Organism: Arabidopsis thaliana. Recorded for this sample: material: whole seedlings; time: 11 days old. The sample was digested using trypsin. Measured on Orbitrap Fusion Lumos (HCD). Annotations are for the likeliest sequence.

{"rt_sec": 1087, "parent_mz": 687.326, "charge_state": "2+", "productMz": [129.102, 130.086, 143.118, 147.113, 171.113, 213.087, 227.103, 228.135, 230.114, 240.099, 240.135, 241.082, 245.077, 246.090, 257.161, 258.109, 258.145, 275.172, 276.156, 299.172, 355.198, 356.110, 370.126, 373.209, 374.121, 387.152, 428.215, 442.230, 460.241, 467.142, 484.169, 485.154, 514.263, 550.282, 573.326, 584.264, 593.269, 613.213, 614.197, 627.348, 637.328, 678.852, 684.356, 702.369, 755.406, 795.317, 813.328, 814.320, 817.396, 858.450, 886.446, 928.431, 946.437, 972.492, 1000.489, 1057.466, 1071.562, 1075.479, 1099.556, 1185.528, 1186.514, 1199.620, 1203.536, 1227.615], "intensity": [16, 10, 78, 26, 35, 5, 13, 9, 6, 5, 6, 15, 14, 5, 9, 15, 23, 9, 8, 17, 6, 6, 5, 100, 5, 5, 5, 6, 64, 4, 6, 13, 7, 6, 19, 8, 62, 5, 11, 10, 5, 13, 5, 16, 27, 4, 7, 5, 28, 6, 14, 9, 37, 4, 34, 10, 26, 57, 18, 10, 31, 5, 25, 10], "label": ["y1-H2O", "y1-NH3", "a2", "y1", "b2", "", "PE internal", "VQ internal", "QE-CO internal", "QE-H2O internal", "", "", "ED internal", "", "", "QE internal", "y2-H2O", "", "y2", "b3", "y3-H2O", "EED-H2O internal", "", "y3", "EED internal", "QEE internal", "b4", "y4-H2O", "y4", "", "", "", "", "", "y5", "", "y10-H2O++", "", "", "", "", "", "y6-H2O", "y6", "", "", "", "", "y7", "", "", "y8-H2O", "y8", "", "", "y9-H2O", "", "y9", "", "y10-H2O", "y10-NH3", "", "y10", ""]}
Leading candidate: AVQEEDELSPEK
P(correct): 99%
Modified residues: none
Bond coverage: 10 of 11
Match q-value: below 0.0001
Measured neutral mass: 1372.637 Da
Order not fixed by the main ion series: A1-V2
Probably mixed in: RVEELQMNVQK [z=2] - 275.172 -> y2, 514.263 -> b4, 627.348 -> b5, 755.406 -> b6, 886.446 -> b7, 1000.489 -> b8, 1099.556 -> b9, 1227.615 -> b10